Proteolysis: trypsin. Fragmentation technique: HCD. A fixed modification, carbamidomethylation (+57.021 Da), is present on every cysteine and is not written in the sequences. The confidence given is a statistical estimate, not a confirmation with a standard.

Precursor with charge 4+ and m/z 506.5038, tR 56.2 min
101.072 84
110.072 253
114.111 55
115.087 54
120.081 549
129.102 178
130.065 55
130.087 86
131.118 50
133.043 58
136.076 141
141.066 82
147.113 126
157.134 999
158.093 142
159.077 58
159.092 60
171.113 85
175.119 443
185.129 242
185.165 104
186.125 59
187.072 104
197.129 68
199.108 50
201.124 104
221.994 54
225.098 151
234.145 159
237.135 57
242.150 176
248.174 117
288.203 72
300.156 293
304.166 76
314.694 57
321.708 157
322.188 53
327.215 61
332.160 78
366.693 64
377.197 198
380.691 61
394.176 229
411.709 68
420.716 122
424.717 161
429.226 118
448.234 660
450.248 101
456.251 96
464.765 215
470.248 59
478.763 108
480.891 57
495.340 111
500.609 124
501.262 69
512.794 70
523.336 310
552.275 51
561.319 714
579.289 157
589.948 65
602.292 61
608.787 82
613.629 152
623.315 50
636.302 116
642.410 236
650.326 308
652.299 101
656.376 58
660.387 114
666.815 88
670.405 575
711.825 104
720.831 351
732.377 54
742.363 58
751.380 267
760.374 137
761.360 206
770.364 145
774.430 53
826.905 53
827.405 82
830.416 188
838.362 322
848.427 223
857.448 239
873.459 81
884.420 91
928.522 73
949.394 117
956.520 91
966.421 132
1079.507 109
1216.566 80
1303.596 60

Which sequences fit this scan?
ALADLVHSHIQSN[Deamidated]ELCSK
Probability: 98%
Also possible: none

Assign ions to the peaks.
101.072 (imm Q), 110.072 (imm H), 129.102 (y1-H2O+), 130.087 (y1-NH3+), 133.043 (imm C(cam)), 147.113 (y1+), 157.134 (a2+), 185.129 (b2+), 234.145 (y2+), 300.156 (int. LAD), 394.176 (y3+), 480.891 (y12+++), 589.948 (y15+++), 608.787 (y10++), 613.629 (y16+++), 636.302 (y5+), 652.299 (y11++), 711.825 (y12-H2O++), 720.831 (y12++), 761.360 (y13-H2O++), 770.364 (y13++), 826.905 (y14++), 827.405 (y14++ isotope), 838.362 (y7+), 884.420 (y15++), 949.394 (y8-NH3+), 966.421 (y8+), 1079.507 (y9+), 1216.566 (y10+), 1303.596 (y11+)

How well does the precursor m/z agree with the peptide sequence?
The error is +1.0 ppm, given a calculated m/z of 506.5033.

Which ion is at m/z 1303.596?
The m/z 1303.596 peak is y11+, meaning the last 11 residues (SHIQSNELCSK), charge 1+.

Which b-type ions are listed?
b2.